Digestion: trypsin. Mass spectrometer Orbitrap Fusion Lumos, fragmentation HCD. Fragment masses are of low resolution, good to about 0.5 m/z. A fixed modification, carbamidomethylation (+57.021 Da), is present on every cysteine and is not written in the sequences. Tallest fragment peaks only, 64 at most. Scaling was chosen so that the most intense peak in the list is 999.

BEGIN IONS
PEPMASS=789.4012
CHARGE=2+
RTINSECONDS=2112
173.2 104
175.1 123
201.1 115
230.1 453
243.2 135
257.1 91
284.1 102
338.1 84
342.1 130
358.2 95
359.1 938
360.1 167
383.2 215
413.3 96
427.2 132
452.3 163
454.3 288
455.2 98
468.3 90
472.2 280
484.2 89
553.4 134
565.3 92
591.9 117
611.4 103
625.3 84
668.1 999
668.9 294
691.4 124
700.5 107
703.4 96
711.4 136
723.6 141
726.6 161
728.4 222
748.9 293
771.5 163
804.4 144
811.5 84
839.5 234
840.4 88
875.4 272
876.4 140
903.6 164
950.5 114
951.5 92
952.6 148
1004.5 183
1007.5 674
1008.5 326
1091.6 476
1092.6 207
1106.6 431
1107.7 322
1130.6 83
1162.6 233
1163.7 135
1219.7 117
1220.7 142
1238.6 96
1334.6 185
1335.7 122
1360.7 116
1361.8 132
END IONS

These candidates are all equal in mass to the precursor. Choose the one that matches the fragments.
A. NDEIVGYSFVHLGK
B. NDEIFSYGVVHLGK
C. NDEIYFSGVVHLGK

Answer A: NDEIVGYSFVHLGK. A count of matched b and y ions gives 10 for A, 7 for B and 7 for C.

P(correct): 99%
Annotated peaks:
| m/z | ion |
|---|---|
| 359.1 | b3 |
| 1007.5 | y9 |
| 230.1 | b2 |
| 1106.6 | y10 |
| 1008.5 | y9 iso1 |
| 1107.7 | y10 iso1 |
| 454.3 | y4 |
| 472.2 | b4 |
| 360.1 | b3 iso1 |
| 553.4 | y5 |
| 342.1 | b3-NH3 |
| 1219.7 | y11 |
| 950.5 | y8 |
| 700.5 | y6 |
| 611.4 | b6-NH3 |